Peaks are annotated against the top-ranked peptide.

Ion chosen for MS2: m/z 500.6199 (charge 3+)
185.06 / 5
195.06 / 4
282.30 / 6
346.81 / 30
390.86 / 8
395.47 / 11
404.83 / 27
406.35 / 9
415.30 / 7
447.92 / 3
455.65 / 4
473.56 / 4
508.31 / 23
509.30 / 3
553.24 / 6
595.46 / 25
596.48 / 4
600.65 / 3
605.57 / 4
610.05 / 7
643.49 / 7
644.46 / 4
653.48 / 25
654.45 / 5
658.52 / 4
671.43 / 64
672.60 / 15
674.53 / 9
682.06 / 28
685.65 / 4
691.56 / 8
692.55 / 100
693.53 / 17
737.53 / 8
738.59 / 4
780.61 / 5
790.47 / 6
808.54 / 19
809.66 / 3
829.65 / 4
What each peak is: y6 at 692.55; b6 at 671.43; y6^2 at 346.81; y12^2 at 682.06; b7^2 at 404.83; y5 at 595.46; y11^2 or b6-18 at 653.48; b5 or y4 at 508.31; b7 at 808.54; y6 iso1 at 693.53; b6 iso1 at 672.60; y3 or b4 at 395.47; y6-18 at 674.53; y7-18^2 at 406.35; y7^2 at 415.30; b7-18 at 790.47; y7 at 829.65; b12^2 at 658.52; b2 at 195.06; y5 iso1 at 596.48; b7 iso1 at 809.66
Proposed sequence: HGSIIYHPSLLPR(+10)
Assignment confidence: secure, 99%
Competing matches: nothing close
Mods: a heavy SILAC label on R13
Monoisotopic mass: 1498.8284 Da
Precursor mass error: +6.3 ppm
Share of listed intensity explained: 82%
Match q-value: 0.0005
Neutral mass: 1498.838 Da

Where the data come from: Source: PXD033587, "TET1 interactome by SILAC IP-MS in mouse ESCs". This sample is of Mus musculus origin. Experimental condition: material: embryonic stem cells; silac mix: empty vector IP (light) vs Tet1 FLAG IP (heavy). Digestion of the proteins employed trypsin. Instrument: LTQ Orbitrap Velos; fragmentation: CID. Low-resolution MS/MS; allow 0.5 m/z on fragment masses.